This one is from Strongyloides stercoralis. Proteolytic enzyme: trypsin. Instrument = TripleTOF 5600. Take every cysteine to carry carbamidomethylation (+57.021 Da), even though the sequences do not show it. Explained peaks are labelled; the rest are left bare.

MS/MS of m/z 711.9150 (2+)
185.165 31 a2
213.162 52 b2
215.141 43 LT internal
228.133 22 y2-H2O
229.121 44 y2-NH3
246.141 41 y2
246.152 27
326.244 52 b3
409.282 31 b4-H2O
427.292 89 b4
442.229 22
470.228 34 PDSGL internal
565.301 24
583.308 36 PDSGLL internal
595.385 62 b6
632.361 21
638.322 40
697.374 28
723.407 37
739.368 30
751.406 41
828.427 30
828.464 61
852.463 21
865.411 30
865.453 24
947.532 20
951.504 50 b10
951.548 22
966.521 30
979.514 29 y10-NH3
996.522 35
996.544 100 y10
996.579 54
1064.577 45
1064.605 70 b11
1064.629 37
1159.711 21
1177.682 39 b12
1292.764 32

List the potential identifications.
LVLTPAPDSGLLNL
Confidence: 0.99

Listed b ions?
b2, b3, b4, b6, b10, b11 and b12.

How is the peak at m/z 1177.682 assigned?
The peak at m/z 1177.682 comes from b12, that is, the first 12 residues (LVLTPAPDSGLL), charge 1+.